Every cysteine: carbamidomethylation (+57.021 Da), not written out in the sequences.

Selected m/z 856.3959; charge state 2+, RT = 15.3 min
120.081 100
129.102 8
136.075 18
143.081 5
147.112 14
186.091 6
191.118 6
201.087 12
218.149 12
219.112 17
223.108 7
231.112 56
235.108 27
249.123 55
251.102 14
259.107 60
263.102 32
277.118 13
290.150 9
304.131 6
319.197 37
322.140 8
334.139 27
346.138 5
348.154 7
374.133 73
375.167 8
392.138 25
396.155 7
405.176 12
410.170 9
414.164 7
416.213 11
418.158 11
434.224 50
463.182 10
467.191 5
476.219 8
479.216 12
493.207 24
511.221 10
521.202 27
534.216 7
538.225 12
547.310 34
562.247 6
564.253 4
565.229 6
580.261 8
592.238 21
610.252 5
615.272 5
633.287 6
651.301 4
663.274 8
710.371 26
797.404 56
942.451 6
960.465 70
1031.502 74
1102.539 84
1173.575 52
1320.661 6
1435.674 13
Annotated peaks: 147.112 y1, 218.149 y2, 319.197 y3, 434.224 y4, 547.310 y5, 710.371 y6, 797.404 y7, 960.465 y8, 1031.502 y9, 1102.539 y10, 1173.575 y11, 1435.674 y13, 277.118 b2, 610.252 b5, 129.102 y1-H2O, 416.213 y4-H2O, 942.451 y8-H2O, 259.107 b2-H2O, 374.133 b3-H2O, 521.202 b4-H2O, 592.238 b5-H2O, 663.274 b6-H2O, 249.123 a2, 143.081 internal-AA, 191.118 internal-FA-CO, 219.112 internal-FA, 223.108 internal-YS-CO, 235.108 internal-AY, 251.102 internal-YS, 263.102 internal-FD, 290.150 internal-FAA, 304.131 internal-AYS-H2O, 322.140 internal-AYS, 334.139 internal-DFA, 396.155 internal-YSY-H2O, 405.176 internal-DFAA, 410.170 internal-FDF, 414.164 internal-YSY, 479.216 internal-SYLD, 120.081 imm(F), 136.075 imm(Y)
Proposed peptide: EFDFAAAYSYLDTAK [near certain]
Mods: none | Formula: C80H110N16O26 | Error: -0.3 ppm | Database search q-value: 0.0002 | Order not fixed by the main ion series: E1-F2, D3-F4

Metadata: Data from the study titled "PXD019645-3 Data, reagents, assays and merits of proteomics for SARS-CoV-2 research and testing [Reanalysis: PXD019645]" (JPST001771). Experimental condition: material: cells. Cleaved with trypsin. The measurements were made on Orbitrap Fusion Lumos.